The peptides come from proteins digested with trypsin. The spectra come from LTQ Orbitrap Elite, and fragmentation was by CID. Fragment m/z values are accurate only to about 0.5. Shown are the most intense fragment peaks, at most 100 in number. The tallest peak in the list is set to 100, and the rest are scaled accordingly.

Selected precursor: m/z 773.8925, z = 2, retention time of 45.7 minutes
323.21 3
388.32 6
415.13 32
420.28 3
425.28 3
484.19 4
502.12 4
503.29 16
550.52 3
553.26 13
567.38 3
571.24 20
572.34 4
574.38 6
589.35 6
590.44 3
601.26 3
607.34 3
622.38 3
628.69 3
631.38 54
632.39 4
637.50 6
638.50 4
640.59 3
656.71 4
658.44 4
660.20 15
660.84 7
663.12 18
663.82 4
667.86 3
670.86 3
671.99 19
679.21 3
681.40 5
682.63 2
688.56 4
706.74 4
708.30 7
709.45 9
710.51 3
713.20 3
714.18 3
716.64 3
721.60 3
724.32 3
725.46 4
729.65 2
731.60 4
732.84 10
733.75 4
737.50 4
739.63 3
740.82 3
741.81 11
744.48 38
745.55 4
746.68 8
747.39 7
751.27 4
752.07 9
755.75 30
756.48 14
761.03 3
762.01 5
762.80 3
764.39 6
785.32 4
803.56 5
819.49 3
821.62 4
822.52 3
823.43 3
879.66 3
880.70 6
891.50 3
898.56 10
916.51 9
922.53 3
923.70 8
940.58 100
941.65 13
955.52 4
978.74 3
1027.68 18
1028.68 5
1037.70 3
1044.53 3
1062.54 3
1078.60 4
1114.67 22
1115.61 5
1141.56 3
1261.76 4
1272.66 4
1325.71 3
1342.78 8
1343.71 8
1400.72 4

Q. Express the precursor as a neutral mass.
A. Using (m/z − 1.00728) × 2, the mass is 1545.770 Da.

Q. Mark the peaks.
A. y3 388.32, y4 503.29, y5 574.38, y6 631.38, y7 744.48, y9 940.58, y10 1027.68, y11 1114.67, y12 1261.76, y14^2 709.45, b6 607.34, b9 916.51, b11 1044.53, b13 1272.66, y13-H2O 1342.78, y13-NH3 1343.71, y13-H2O^2 671.99, b4-H2O 415.13, b6-H2O 589.35, b8-H2O 785.32, b9-H2O 898.56, b10-H2O 955.52, b12-H2O 1141.56, b6-H2O iso1 590.44, y6 iso1 632.39, y7 iso1 745.55, y9 iso1 941.65, y10 iso1 1028.68, y11 iso1 1115.61

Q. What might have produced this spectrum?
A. EGVM[+15.9949]SSPVLGADLQK (confidence 0.99)

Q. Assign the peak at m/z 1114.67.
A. The peak at m/z 1114.67 comes from y11, that is, the last 11 residues (SSPVLGADLQK), charge 1+.

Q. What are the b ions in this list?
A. b6, b9, b11 and b13.